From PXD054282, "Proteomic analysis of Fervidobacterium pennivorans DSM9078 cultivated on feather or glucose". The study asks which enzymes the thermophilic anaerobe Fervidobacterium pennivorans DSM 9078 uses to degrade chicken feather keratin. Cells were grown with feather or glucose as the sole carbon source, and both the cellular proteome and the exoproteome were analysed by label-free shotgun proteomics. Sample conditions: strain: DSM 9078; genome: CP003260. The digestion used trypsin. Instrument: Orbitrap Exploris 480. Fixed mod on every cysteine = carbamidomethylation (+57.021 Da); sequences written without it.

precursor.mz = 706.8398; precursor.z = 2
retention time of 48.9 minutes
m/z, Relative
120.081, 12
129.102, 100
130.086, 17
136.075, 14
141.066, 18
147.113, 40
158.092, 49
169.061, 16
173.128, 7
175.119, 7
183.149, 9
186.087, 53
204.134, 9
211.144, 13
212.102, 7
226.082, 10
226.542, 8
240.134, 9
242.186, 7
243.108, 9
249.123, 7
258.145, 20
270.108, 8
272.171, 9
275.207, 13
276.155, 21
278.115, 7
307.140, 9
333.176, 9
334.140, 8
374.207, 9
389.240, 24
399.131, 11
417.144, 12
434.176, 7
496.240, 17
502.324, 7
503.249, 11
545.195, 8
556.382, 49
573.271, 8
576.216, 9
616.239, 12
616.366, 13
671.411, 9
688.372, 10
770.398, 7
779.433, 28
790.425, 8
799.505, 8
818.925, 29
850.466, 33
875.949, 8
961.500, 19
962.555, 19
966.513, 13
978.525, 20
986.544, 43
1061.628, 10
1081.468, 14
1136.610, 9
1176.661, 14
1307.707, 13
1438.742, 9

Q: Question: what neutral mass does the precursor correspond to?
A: (m/z − 1.00728) × 2 = 1411.665 Da.

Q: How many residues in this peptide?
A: 12 residues in total.

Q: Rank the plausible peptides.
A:
1. EGTM[Oxidation]QAYNILEK (99%)

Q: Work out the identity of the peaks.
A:
* 129.102 = y1-H2O
* 130.086 = y1-NH3
* 136.075 = immonium Y
* 147.113 = y1
* 169.061 = b2-H2O
* 258.145 = y2-H2O
* 270.108 = b3-H2O
* 276.155 = y2
* 389.240 = y3
* 417.144 = b4-H2O
* 502.324 = y4
* 616.239 = b6-H2O
* 616.366 = y5
* 779.433 = y6
* 850.466 = y7
* 961.500 = y8-NH3
* 978.525 = y8